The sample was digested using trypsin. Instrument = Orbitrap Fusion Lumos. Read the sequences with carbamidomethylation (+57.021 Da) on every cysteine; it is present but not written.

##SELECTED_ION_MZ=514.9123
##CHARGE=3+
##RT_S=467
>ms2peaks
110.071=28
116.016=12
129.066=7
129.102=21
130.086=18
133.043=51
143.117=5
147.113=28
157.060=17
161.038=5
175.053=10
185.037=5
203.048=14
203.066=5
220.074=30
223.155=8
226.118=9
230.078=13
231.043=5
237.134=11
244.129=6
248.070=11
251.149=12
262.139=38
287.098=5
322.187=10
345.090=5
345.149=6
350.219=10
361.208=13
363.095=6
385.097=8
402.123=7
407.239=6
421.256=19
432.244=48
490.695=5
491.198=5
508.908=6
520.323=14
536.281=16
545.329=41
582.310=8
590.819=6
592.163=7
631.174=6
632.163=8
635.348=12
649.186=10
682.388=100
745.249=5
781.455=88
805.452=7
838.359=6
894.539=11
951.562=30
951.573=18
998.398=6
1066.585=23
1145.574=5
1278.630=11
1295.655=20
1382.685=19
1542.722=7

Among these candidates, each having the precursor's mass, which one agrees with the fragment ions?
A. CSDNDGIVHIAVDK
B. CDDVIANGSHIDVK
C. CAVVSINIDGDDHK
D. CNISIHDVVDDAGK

A; CSDNDGIVHIAVDK. Matched b and y fragment ions: 18 for A, 3 for B, 2 for C and 2 for D.

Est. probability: 99%
Fragment assignments:
- 110.071: H immonium
- 129.102: y1-H2O
- 130.086: y1-NH3
- 133.043: a1
- 147.113: y1
- 203.066: int(SD)
- 220.074: a2
- 223.155: int(HI-CO)
- 230.078: int(DN)
- 237.134: int(VH)
- 244.129: y2-H2O
- 248.070: b2
- 251.149: int(HI)
- 262.139: y2
- 287.098: int(NDG)
- 322.187: int(HIA)
- 350.219: int(IVH)
- 361.208: y3
- 363.095: b3
- 402.123: int(DNDG)
- 407.239: int(GIVH)
- 421.256: int(VHIA)
- 432.244: y4
- 490.695: b9-H2O++
- 491.198: b9-H2O++ M+1
- 508.908: precursor-H2O+++
- 545.329: y5
- 582.310: y11-NH3++
- 590.819: y11++
- 592.163: b5
- 631.174: b6-H2O
- 632.163: b6-NH3
- 649.186: b6
- 682.388: y6
- 745.249: b7-NH3
- 781.455: y7
- 894.539: y8
- 951.562: y9
- 998.398: b9
- 1066.585: y10
- 1278.630: y12-NH3
- 1295.655: y12
- 1382.685: y13
- 1542.722: precursor